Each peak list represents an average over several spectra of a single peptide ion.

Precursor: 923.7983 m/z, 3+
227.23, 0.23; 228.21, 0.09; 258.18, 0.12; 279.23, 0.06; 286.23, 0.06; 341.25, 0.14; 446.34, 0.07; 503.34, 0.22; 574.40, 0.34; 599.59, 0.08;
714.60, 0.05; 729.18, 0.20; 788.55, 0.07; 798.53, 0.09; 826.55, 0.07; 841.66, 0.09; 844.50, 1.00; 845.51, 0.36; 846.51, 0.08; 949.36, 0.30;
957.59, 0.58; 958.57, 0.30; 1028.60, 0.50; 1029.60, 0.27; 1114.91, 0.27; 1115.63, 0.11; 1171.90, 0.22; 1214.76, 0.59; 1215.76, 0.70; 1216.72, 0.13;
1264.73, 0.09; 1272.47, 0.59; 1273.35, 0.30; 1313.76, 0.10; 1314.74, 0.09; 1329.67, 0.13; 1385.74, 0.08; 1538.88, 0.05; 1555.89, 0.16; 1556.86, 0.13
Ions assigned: 446.34 is y(4), 503.34 is y(5), 574.40 is y(6), 844.50 is y(9), 957.59 is y(10), 1028.60 is y(11), 1214.76 is y(12), 1313.76 is y(13), 949.36 is y(18)^2, 714.60 is y(20)^3, 1114.91 is y(21)^2, 1171.90 is y(22)^2, 1272.47 is y(24)^2, 227.23 is b(2), 341.25 is b(3), 1385.74 is b(12), 729.18 is b(13)^2, 1555.89 is b(14), 826.55 is y(9)-H2O, 1538.88 is b(14)-NH3, 845.51 is y(9) iso1, 958.57 is y(10) iso1, 1029.60 is y(11) iso1, 1314.74 is y(13) iso1, 1556.86 is b(14) iso1
First choice: LLNSNSEDVREQAVWALGNVAGDSPK, firm
Modified residues: none; Elemental formula: C118H189N35O42; Matched intensity: 76%

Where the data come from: Organism: Zea mays. Acquired with HCD fragmentation. Expect fragment mass errors of up to 0.5 m/z.